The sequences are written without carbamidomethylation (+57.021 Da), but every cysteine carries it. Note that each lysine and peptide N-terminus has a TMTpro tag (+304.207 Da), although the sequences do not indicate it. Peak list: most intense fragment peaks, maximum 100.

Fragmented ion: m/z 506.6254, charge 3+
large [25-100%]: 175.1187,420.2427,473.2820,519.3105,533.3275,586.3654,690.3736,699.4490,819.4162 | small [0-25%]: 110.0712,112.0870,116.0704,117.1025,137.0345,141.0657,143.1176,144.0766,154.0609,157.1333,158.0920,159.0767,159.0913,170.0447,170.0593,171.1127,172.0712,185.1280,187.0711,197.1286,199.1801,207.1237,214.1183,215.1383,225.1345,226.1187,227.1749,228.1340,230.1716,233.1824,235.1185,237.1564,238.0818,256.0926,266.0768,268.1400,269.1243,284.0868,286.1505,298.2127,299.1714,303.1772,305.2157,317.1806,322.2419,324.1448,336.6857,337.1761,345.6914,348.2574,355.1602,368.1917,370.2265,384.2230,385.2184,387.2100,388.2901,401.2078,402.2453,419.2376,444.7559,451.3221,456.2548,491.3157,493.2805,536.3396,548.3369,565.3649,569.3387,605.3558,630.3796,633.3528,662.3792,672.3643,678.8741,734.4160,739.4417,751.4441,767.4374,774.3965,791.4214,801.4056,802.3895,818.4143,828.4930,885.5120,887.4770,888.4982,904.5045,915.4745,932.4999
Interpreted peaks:
mz,ion
175.12,y1 +R
303.18,y2 +Q
402.25,y3 +V
473.28,y4 +A
586.37,y5 +I
699.45,y6 +L
828.49,y7 +E
885.51,y8 +G
420.24,b1 +D
519.31,b2 +V
633.35,b3 +N
690.37,b4 +G
819.42,b5 +E
932.50,b6 +L
158.09,y1-NH3
286.15,y2-NH3
385.22,y3-NH3
456.25,y4-NH3
569.34,y5-NH3
672.36,b4-H2O
801.41,b5-H2O
802.39,b5-NH3
915.47,b6-NH3
491.32,a2
605.36,a3
662.38,a4
791.42,a5
904.50,a6
143.12,int. AV-CO
144.08,int. NG-CO
157.13,int. IA-CO
159.08,int. GE-CO
171.11,int. AV
172.07,int. NG
185.13,int. IA
187.07,int. GE
199.18,int. LI-CO
214.12,int. VN
227.17,int. LI
228.13,int. VQ
298.21,int. LIA
299.17,int. AVQ
112.09,immonium R-NH3
305.22,intact tag
Assignment: DVNGELIAVQR
Confidence: 99%
Monoisotopic mass: 1516.8534 Da | Explained intensity: 74% | Cleavages seen: 10 of 10 | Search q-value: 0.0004 | Neutral mass: 1516.854 Da

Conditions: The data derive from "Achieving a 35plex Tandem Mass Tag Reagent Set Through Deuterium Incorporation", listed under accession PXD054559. The sample material stems from Homo sapiens. The sample: material: cells. The enzyme used for digestion was trypsin. Frag. method: HCD.